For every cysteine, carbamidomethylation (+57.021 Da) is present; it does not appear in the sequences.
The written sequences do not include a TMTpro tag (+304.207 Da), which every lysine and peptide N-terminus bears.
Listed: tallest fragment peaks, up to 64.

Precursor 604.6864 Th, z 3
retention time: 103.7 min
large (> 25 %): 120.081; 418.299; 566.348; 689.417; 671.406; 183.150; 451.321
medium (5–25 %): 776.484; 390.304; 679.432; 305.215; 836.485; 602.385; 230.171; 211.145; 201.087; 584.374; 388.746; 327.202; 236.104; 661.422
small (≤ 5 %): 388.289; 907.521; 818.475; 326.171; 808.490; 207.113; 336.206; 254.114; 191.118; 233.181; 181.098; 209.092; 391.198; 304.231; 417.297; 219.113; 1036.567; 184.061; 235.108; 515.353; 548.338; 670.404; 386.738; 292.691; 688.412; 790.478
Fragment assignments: 451.321 [y1 +K], 566.348 [y2 +D], 679.432 [y3 +L], 776.484 [y4 +P], 388.746 [y4^2], 418.299 [b1 +L], 515.353 [b2 +P], 602.385 [b3 +S], 689.417 [b4 +S], 836.485 [b5 +F], 907.521 [b6 +A], 1036.567 [b7 +E], 548.338 [y2-18], 661.422 [y3-18], 584.374 [b3-18], 671.406 [b4-18], 818.475 [b5-18], 390.304 [a1], 808.490 [a5], 183.150 [internal PL-28], 191.118 [internal FA-28], 201.087 [internal AE], 207.113 [internal SF-28], 211.145 [internal PL], 219.113 [internal FA], 235.108 [internal SF], 326.171 [internal PLD], 120.081 [F immonium], 305.215 [cleaved tag]
Call: LPSSFAEPLDK
Match confidence: 99%
Molecular formula: C71[13C]14H136N14[15N]4O24
Intensity explained: 91%
Cleavages seen: 10 of 10
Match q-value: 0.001
Protein: Microtubule-associated protein 2 (Map2, P15146)
Protein positions: 167-177
Species: Rattus norvegicus
Precursor neutral mass: 1811.037 Da
Order not shown by the fragments: none

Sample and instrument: The sample derives from Rattus norvegicus. Sample details: material: whole brain. enzyme=trypsin. Fragment spectra were generated by HCD and measured on Orbitrap Fusion.